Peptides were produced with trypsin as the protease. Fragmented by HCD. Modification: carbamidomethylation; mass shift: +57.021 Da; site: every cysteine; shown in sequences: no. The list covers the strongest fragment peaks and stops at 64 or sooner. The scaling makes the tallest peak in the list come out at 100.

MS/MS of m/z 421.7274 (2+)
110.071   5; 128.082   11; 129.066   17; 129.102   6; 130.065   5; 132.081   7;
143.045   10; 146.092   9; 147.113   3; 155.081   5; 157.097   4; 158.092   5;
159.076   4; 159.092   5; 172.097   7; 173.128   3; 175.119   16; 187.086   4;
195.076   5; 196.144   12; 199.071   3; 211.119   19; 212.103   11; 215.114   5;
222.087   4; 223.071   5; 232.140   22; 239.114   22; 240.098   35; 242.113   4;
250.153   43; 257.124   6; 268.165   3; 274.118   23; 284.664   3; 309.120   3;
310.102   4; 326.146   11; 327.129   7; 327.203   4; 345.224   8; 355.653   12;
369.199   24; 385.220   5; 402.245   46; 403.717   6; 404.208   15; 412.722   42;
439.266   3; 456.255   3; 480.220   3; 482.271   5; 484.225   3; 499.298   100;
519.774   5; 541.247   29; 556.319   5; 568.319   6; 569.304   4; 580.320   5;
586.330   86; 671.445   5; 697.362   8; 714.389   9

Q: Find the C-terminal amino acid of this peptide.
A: It is arginine (R).

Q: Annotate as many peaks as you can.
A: 175.119 = y1 +R, 232.140 = y2 +G, 345.224 = y3 +L, 402.245 = y4 +G, 499.298 = y5 +P, 250.153 = y5++, 586.330 = y6 +S, 714.389 = y7 +Q, 257.124 = b2 +QQ, 158.092 = y1-NH3, 215.114 = y2-NH3, 385.220 = y4-NH3, 482.271 = y5-NH3, 568.319 = y6-H2O, 569.304 = y6-NH3, 284.664 = y6-H2O++, 697.362 = y7-NH3, 239.114 = b2-H2O, 240.098 = b2-NH3, 326.146 = b3-H2O, 327.129 = b3-NH3, 480.220 = b5-H2O, 412.722 = precursor-H2O++, 155.081 = internal PG, 242.113 = internal SPG, 268.165 = internal PGL

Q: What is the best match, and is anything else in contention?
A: QQSPGLGR, probability 99%